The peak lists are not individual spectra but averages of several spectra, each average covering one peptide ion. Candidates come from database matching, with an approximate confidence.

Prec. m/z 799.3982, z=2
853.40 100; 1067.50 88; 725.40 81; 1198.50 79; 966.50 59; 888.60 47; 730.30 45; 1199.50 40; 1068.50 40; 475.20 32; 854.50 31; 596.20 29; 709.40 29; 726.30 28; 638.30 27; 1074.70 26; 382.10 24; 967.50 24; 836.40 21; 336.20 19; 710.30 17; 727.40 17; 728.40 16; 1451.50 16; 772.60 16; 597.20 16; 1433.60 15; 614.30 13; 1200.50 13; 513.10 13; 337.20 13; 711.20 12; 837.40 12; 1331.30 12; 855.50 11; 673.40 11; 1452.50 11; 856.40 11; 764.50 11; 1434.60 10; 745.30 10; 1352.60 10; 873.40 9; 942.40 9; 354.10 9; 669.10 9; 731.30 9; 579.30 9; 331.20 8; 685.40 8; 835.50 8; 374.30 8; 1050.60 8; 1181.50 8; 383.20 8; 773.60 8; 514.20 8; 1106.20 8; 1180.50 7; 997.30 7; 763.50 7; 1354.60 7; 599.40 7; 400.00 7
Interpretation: ENGVMTLQSYTQVK - firm, 99%
Share of listed intensity explained: 63% | Cleavages seen: 11 of 13 | Organism: Escherichia coli | Residues the ladder does not order: E1-N2, G3-V4
Peak assignments:
* 374.30 = y3
* 382.10 = b4-H2O
* 400.00 = b4
* 475.20 = y4
* 513.10 = b5-H2O
* 614.30 = b6-H2O
* 638.30 = y5
* 725.40 = y6
* 726.30 = y6+i
* 745.30 = b7
* 836.40 = y7-NH3
* 837.40 = y7-NH3+i
* 853.40 = y7
* 854.50 = y7+i
* 873.40 = b8
* 942.40 = b9-H2O
* 966.50 = y8
* 967.50 = y8+i
* 1050.60 = y9-NH3
* 1067.50 = y9
* 1068.50 = y9+i
* 1180.50 = y10-H2O
* 1181.50 = y10-NH3
* 1198.50 = y10
* 1199.50 = y10+i
* 1352.60 = b12
* 1354.60 = y12
* 1433.60 = b13-H2O
* 1451.50 = b13
* 1452.50 = b13+i

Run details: The sample under study is from Escherichia coli. Spectra were acquired by CID fragmentation. Fragments were measured at unit resolution, so match them within 0.5 m/z.